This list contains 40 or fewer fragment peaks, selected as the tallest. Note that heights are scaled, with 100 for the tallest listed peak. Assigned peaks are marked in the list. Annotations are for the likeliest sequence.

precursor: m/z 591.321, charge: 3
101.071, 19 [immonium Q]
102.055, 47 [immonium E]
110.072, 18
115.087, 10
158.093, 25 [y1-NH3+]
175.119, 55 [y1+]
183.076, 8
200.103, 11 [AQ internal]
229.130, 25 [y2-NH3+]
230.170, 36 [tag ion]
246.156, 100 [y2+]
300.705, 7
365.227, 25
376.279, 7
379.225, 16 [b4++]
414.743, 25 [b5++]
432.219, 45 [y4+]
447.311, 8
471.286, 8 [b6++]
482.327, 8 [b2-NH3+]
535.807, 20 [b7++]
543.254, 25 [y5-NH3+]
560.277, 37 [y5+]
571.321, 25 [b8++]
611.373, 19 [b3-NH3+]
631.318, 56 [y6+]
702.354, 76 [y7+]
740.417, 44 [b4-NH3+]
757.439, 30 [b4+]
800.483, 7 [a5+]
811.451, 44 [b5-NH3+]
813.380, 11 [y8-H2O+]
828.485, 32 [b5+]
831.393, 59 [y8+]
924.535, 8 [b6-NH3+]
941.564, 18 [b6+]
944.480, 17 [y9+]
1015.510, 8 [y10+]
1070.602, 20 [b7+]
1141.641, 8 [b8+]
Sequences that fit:
  (tmt)-RLEEALEAAQGEAR	confident
Mods: a TMT 6/10/11-plex tag on the N-terminus
Chemical formula: C71[13C]4H127N22[15N]O26
Theoretical neutral mass: 1770.9427 Da
Cleavages seen: 9 of 13
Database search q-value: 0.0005
Organism: Homo sapiens
Measured neutral mass: 1770.941 Da

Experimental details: Taxon: Homo sapiens. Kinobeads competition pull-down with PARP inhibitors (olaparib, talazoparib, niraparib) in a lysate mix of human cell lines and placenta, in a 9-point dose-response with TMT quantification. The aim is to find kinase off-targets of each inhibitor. Sample details: material: lysate mix of HEK293, K-562, HepG2 cells and placenta; method: kinobeads pull-down, TMT labelled. Peptides were produced with trypsin as the protease.